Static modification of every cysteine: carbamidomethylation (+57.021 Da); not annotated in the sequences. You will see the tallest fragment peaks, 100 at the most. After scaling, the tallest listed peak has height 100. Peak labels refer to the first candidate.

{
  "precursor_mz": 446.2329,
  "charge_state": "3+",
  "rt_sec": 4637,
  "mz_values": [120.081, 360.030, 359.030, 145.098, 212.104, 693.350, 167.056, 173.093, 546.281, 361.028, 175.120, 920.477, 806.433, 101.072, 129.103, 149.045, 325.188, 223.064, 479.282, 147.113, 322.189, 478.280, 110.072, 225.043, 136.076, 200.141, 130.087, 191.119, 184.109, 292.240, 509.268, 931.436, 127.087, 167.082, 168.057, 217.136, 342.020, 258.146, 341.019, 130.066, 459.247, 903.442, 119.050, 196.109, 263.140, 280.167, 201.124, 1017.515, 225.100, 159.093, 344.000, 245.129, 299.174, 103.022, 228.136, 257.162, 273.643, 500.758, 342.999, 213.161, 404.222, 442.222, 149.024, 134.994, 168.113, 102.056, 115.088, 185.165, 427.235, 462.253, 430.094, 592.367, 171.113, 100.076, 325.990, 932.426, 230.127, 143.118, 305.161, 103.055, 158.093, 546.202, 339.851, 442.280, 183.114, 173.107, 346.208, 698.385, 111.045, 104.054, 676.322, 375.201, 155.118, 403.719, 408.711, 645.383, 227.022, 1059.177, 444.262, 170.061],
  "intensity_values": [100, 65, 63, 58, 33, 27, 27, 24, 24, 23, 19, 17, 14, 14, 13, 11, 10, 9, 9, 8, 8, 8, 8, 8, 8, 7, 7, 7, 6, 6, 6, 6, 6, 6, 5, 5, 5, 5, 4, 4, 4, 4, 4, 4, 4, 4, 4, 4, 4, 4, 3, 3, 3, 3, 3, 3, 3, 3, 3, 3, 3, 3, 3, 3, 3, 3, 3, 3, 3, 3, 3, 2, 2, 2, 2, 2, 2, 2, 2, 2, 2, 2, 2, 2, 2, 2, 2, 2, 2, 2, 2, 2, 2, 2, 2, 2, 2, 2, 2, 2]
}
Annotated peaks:
  120.08 imm(F)
  145.10 a(2)
  693.35 y(5)
  173.09 b(2)
  546.28 y(4)
  175.12 y(1)
  920.48 y(7)
  806.43 y(6)
  325.19 PNL internal
  322.19 y(2)
  110.07 imm(H)
  509.27 y(8)^2
  459.25 y(3)
  903.44 y(7)-NH3
  273.64 y(4)^2
  500.76 y(8)-NH3^2
  442.22 y(3)-NH3
  230.13 y(3)^2
  305.16 y(2)-NH3
  158.09 y(1)-NH3
  339.85 y(8)^3
  676.32 y(5)-NH3
  403.72 y(6)^2
Putative IDs:
* TAFPNLFSHFR (0.99)
Mods: none
Molecular formula: C64H89N17O15
Calculated monoisotopic mass: 1335.6724 Da
Precursor neutral mass: 1335.677 Da
Residues the ladder does not order: T1-A2

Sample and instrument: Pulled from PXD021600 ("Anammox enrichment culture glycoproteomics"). The study covers Candidatus Kuenenia stuttgartensis and Candidatus Brocadia sapporoensis. Bead-beating lysis, TCA precipitation, reduction/alkylation, trypsin digestion, HLB desalting, optional ZIC glycopeptide enrichment or in-gel digestion; nanoLC C18 on Q Exactive Plus, DDA top10 (MS2 17K or 140K resolution). The sample: material: enrichment culture biomass. Proteins were subjected to digestion with trypsin. Spectra were acquired by HCD fragmentation.